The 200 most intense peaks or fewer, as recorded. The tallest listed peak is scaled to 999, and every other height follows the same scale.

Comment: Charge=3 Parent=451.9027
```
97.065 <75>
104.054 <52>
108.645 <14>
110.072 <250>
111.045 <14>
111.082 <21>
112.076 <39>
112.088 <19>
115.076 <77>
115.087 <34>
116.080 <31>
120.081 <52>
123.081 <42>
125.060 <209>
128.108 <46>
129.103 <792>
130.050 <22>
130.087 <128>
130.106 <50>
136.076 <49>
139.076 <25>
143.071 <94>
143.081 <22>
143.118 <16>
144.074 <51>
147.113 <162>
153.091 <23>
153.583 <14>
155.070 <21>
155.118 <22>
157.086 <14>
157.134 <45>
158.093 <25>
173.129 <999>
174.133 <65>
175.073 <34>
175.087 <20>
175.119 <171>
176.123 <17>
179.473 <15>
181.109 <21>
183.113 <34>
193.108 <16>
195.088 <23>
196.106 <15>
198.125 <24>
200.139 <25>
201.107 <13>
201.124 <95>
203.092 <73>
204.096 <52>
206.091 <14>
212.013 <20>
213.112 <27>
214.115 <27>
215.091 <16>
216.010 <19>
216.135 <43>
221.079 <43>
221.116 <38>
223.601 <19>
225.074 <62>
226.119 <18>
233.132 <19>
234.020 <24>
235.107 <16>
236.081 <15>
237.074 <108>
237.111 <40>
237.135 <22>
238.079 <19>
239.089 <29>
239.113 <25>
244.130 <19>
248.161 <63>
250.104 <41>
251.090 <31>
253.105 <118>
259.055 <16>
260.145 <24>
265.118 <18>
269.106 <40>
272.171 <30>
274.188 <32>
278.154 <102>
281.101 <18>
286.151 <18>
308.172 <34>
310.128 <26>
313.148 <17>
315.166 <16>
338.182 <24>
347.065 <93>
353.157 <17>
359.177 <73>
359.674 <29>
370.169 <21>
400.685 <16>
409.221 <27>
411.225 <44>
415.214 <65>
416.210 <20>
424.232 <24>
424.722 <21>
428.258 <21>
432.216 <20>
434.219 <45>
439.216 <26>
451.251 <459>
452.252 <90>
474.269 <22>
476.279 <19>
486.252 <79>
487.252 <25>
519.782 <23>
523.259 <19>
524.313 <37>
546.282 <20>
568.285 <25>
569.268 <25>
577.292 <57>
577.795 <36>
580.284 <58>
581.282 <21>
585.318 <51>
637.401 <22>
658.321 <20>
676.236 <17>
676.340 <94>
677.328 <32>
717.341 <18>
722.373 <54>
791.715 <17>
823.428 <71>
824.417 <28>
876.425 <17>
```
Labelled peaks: 147.113 (y1), 278.154 (y2), 415.214 (y3), 486.252 (y4), 585.318 (y5), 722.373 (y6), 823.428 (y7), 519.782 (y9^2), 577.292 (y10^2), 201.124 (b2), 129.103 (y1-H2O), 130.087 (y1-NH3), 260.145 (y2-H2O), 183.113 (b2-H2O), 173.129 (a2), 308.172 (internal-HVA), 338.182 (internal-THV), 409.221 (internal-THVA), 439.216 (internal-VAHM), 104.054 (immonium M), 110.072 (immonium H), 130.106 (y1-H2O isotope), 174.133 (a2 isotope), 487.252 (y4 isotope), 577.795 (y10^2 isotope)
Suggested sequence: SLDSKTHVAHMK [very high]
Molecular formula: C57H96N18O18S | Mass error: -0.6 ppm | Matched intensity: 44% | Bond coverage: 9 of 11 | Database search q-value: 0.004 | Observed mass: 1352.686 Da | Peptide ends: one end was not made by the enzyme | Order not shown by the fragments: S1-L2, S4-K5

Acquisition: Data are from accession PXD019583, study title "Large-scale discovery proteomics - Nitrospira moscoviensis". This one is from Nitrospira moscoviensis. Recorded for this sample: strain: M-1; genome: NZ_CP011801.1; material: cells; medium: NOB mineral salts medium with nitrite; setting: membrane bioreactor, steady state; extract: membrane protein fraction (DDM solubilised). Digestion was done with trypsin. Data were collected on Q Exactive.